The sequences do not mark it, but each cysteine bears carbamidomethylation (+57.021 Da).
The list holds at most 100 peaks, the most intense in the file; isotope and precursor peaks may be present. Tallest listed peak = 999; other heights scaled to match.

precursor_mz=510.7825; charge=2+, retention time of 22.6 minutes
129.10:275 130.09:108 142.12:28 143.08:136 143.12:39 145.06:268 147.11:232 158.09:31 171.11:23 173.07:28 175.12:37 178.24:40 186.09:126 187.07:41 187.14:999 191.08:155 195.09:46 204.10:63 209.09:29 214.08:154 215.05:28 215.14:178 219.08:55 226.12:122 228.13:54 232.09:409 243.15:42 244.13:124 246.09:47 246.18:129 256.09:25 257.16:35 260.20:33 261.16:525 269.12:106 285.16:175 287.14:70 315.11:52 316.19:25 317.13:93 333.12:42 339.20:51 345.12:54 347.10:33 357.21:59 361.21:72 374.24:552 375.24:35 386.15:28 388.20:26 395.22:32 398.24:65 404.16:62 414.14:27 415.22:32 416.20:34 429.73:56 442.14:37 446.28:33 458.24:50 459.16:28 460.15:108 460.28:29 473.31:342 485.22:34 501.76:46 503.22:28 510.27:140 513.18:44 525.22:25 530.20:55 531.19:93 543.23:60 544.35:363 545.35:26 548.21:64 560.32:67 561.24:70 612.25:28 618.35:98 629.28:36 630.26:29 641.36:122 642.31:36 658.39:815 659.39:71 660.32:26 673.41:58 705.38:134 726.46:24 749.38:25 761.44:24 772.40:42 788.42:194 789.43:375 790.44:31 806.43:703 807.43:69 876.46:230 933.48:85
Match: TITSGTVDVK, firm
Modifications: none | Molecular formula: C43H77N11O17 | Bonds covered: 7 of 9 | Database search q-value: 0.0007
Fragment ions:
147.11	y1 +K
246.18	y2 +V
361.21	y3 +D
460.28	y4 +V
618.35	y6 +GT
705.38	y7 +S
806.43	y8 +T
215.14	b2 +TI
316.19	b3 +T
129.10	y1-H2O
130.09	y1-NH3
187.14	a2
415.22	internal-TVDV
807.43	y8 isotope
Looks chimeric with: SGSMNAVLNK [z=2] - b2 145.06, b3 232.09, y2 261.16, y3 374.24, y4 473.31, y5 544.35, b6 548.21, y6 658.39, y7 789.43, y8 876.46, y9 933.48

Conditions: The sample is from Moorella thermoacetica ATCC 39073. Recorded for this sample: strain: ATCC 39073. Digestion enzyme: trypsin. Precursors were fragmented using HCD; instrument: Orbitrap Fusion Lumos.